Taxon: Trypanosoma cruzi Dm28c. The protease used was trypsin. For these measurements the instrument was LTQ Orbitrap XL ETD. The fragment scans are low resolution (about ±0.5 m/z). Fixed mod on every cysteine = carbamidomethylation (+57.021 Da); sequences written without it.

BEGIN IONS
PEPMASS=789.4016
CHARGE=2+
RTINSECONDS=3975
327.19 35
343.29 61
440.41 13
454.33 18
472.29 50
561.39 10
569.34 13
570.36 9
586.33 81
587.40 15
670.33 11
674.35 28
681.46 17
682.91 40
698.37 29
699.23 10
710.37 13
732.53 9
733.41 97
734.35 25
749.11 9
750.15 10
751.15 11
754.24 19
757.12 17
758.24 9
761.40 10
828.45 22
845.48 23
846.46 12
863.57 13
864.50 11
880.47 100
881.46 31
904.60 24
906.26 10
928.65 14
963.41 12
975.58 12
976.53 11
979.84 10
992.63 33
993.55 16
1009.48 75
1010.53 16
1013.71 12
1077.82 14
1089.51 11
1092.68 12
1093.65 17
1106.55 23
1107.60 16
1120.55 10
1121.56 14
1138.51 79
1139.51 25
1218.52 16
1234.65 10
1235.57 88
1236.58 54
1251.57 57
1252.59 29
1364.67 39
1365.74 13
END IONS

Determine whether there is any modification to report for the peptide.
Modifications to report: none.

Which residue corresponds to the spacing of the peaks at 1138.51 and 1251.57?
The spacing of 113.06 matches leucine or isoleucine (L/I), whose residue mass is 113.08.

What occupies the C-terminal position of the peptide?
The residue is arginine (R).

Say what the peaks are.
343.29  y(3) +PAR
472.29  y(4) +E
586.33  y(5) +N
733.41  y(6) +F
880.47  y(7) +F
1009.48  y(8) +E
1138.51  y(9) +E
1251.57  y(10) +L
1364.67  y(11) +L
682.91  y(11)^2
732.53  y(12)^2 +V
327.19  b(3) +NVL
440.41  b(4) +L
569.34  b(5) +E
698.37  b(6) +E
845.48  b(7) +F
992.63  b(8) +F
1106.55  b(9) +N
1235.57  b(10) +E
1120.55  y(9)-18
828.45  b(7)-17
975.58  b(8)-17
1089.51  b(9)-17
1218.52  b(10)-17
587.40  y(5) 13C
699.23  b(6) 13C
734.35  y(6) 13C
846.46  b(7) 13C
881.46  y(7) 13C
993.55  b(8) 13C
1010.53  y(8) 13C
1107.60  b(9) 13C
1139.51  y(9) 13C
1236.58  b(10) 13C
1252.59  y(10) 13C
1365.74  y(11) 13C

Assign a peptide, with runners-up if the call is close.
  NVLLEEFFNEPAR [near certain, 99%]

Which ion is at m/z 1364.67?
At m/z 1364.67: y(11), corresponding to the last 11 residues (LLEEFFNEPAR), charge 1+.

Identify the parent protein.
Retrotransposon hot spot (RHS) protein (TCDM_11153, V5AKS1), residues 282 to 294.

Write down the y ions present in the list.
y3, y4, y5, y6, y7, y8, y9, y10, y11 and y12.

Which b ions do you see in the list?
b3, b4, b5, b6, b7, b8, b9 and b10.